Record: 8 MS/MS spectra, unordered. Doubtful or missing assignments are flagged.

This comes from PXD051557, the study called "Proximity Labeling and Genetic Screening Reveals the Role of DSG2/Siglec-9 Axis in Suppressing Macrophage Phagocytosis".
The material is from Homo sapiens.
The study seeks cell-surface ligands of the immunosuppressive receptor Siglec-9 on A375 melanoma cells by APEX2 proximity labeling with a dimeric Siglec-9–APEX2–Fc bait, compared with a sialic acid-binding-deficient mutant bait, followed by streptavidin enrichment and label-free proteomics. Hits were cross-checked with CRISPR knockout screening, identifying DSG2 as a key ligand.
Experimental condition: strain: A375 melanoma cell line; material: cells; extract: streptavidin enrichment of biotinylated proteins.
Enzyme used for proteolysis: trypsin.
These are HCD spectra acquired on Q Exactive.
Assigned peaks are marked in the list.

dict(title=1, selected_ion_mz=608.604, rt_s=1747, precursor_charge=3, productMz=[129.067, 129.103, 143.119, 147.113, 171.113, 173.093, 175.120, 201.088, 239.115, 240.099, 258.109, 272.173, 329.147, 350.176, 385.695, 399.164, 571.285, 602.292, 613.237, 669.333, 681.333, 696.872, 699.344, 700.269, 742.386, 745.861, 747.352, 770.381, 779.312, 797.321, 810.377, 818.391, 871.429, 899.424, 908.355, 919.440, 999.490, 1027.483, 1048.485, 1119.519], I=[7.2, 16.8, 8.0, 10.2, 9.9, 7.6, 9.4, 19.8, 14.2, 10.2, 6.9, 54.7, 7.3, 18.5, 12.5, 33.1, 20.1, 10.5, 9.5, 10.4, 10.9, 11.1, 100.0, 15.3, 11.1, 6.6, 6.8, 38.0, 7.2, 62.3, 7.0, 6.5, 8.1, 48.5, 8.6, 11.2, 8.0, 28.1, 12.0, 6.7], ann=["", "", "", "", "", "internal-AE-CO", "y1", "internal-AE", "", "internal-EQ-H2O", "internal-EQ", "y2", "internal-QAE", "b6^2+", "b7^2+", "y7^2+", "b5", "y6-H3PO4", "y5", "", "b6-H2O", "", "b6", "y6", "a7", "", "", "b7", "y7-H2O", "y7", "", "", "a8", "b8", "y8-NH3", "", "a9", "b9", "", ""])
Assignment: ADREVQAEQPSSSS[Phospho]PR
P(correct): 85%
Not ruled out: ADREVQAEQPSSS[Phospho]SPR (confidence 5%)
The fragments leave the site open.
PTMs: phosphorylation on S14
From protein: RNA-binding motif protein, X-linked 2 (RBMX2, Q9Y388)
Location: 175-190
Neutral mass: 1822.790 Da

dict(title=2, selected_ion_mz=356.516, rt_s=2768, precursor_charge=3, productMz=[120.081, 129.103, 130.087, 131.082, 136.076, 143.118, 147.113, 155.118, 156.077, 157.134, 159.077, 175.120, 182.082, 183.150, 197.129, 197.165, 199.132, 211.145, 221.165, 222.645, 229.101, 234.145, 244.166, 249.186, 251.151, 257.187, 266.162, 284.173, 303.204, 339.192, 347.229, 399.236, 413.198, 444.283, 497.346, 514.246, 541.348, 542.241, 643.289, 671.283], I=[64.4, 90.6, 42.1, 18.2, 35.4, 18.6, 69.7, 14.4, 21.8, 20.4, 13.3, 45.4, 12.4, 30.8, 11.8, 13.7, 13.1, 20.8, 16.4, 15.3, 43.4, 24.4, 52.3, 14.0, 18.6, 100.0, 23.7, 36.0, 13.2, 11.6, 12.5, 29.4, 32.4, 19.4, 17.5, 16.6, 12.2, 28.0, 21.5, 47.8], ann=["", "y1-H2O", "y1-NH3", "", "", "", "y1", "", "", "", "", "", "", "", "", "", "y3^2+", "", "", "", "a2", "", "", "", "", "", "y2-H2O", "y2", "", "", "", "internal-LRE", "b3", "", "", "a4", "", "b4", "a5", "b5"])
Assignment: C[Pyro-carbamidomethyl]LREEIHK
P(correct): 70%
Not ruled out: other (confidence 30%)
Neutral mass: 1066.526 Da

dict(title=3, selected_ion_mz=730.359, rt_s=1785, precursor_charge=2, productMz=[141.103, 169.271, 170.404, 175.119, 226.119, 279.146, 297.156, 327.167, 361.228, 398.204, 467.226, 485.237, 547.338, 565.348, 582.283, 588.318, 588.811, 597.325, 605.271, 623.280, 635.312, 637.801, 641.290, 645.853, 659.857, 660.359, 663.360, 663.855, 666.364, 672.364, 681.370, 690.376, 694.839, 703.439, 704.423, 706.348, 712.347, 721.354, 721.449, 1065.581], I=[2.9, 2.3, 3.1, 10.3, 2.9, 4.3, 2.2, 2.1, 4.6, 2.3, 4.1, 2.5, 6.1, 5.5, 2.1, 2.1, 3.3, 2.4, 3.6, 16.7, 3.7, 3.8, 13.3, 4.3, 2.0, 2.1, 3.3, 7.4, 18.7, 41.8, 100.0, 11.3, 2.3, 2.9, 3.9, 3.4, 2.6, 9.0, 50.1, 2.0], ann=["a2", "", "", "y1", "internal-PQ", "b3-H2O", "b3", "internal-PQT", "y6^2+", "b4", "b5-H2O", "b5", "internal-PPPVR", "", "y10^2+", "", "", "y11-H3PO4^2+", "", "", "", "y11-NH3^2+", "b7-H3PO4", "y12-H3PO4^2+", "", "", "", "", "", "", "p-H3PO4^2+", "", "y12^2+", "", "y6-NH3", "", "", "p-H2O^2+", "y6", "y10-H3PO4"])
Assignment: APQTSSS[Phospho]PPPVRR
P(correct): 95%
PTMs: phosphorylation on S7
From protein: Serine/arginine repetitive matrix protein 1 (SRRM1, Q8IYB3)
Location: 690-702
Neutral mass: 1458.703 Da

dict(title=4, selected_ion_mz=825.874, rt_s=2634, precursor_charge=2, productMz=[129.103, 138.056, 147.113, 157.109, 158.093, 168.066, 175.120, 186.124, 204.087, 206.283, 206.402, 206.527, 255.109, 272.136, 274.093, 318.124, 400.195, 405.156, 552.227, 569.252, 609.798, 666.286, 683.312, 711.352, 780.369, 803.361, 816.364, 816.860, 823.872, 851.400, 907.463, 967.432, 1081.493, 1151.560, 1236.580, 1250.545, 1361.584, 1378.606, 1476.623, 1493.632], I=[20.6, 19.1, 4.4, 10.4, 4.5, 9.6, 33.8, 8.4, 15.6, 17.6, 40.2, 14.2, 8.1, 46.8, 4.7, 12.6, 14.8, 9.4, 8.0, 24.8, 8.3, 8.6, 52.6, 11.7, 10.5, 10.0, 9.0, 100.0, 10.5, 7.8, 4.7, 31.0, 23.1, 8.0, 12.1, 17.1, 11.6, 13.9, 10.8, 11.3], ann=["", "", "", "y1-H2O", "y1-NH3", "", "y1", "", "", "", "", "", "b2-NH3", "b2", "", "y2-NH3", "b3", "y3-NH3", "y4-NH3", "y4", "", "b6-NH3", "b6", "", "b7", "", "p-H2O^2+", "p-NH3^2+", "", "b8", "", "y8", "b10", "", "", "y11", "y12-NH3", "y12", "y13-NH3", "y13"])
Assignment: RDQPGEPATEFSC[Carbamidomethyl]R isolated at M+1
P(correct): 99%
PTMs: carbamidomethylation on C13
From protein: Chondroitin sulfate proteoglycan 4 (CSPG4, Q6UVK1)
Location: 606-619
Neutral mass: 1649.733 Da (M+1 peak)

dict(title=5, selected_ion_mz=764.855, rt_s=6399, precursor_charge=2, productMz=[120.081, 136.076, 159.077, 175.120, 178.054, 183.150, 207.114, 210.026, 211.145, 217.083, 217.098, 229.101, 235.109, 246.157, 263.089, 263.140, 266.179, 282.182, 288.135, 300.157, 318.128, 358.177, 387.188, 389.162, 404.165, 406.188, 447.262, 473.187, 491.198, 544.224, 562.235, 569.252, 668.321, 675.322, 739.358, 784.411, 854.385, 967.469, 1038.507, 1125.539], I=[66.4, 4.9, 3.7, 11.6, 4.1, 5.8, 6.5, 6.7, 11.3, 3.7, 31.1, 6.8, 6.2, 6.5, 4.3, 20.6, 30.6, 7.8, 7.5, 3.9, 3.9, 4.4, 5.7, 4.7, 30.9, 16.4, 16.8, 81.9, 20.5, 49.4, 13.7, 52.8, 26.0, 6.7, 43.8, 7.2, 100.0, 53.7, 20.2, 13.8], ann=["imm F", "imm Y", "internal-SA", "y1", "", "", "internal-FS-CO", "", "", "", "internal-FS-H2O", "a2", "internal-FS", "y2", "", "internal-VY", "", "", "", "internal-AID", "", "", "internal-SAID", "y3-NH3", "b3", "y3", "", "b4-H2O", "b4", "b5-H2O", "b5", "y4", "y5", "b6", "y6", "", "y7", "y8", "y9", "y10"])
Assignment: C[Pyro-carbamidomethyl]IFSAIDAVYC[Carbamidomethyl]AR
P(correct): 50%
Not ruled out: other (confidence 50%)
Neutral mass: 1527.695 Da

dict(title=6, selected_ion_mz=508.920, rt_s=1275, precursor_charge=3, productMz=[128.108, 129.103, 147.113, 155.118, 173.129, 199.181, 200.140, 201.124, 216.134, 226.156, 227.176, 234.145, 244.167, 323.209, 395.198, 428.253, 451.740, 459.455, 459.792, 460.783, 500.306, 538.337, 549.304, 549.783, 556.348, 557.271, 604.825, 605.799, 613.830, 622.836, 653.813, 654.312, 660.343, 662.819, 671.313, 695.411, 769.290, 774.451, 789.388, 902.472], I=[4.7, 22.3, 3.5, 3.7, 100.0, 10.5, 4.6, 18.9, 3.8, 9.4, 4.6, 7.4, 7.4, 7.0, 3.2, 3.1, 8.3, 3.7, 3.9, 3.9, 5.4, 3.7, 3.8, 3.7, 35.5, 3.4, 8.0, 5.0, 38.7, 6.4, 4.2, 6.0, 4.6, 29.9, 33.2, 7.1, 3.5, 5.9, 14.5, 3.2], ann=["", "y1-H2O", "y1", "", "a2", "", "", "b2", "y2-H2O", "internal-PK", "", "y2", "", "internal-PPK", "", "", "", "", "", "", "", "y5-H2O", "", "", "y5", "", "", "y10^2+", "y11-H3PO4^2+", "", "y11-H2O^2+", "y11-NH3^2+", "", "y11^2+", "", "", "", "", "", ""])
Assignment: TVNSTRET[Phospho]PPKSK
P(correct): 65%
Not ruled out: TVNS[Phospho]TRETPPKSK (confidence 20%); TVNST[Phospho]RETPPKSK (confidence 5%)
The fragments leave the site open.
From protein: Heterochromatin protein 1-binding protein 3 (HP1BP3, Q5SSJ5)
Location: 44-56
Neutral mass: 1523.738 Da

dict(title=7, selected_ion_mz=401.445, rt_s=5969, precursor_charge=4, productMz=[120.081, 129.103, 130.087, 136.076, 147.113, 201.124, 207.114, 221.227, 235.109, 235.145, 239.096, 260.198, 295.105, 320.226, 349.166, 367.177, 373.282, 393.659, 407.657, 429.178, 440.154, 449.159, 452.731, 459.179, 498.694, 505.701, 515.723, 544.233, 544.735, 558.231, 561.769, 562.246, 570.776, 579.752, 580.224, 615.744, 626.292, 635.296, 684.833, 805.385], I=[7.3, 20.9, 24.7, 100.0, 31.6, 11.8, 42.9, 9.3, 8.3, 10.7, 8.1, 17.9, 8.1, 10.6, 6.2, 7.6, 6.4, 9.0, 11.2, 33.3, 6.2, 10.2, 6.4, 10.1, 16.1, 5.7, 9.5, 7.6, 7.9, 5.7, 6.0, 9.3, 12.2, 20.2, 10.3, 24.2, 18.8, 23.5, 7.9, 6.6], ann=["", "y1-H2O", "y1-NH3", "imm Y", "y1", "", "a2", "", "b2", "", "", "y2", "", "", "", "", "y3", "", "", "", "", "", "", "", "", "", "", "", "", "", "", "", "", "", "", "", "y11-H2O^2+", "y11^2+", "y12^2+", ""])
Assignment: AYVEANQMLGDLIK plus a calcium ion in place of two protons (+37.947 Da), site not determined
P(correct): 40%
Not ruled out: other (confidence 60%)
Neutral mass: 1601.751 Da

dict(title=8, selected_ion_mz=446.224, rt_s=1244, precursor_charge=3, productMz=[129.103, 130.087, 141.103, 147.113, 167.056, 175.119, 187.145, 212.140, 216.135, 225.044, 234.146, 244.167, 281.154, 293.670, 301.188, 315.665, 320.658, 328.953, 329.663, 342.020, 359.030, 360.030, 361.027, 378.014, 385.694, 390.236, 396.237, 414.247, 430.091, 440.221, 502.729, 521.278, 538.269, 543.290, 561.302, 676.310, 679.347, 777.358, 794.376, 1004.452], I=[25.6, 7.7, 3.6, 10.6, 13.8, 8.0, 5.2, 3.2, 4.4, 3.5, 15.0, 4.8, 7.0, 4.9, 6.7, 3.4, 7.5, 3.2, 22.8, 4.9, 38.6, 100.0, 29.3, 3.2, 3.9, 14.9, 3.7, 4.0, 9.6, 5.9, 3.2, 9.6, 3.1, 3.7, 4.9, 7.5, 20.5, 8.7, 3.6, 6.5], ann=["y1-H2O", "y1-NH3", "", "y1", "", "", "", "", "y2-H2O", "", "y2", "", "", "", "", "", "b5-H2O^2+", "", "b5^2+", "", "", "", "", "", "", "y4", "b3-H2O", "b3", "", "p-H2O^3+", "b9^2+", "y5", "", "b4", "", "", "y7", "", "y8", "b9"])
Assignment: RKEEN[Deamidated]GTMGVSK
P(correct): 99%
PTMs: deamidation on N5
From protein: THO complex subunit 2 (THOC2, Q8NI27)
Location: 1500-1511
Neutral mass: 1335.650 Da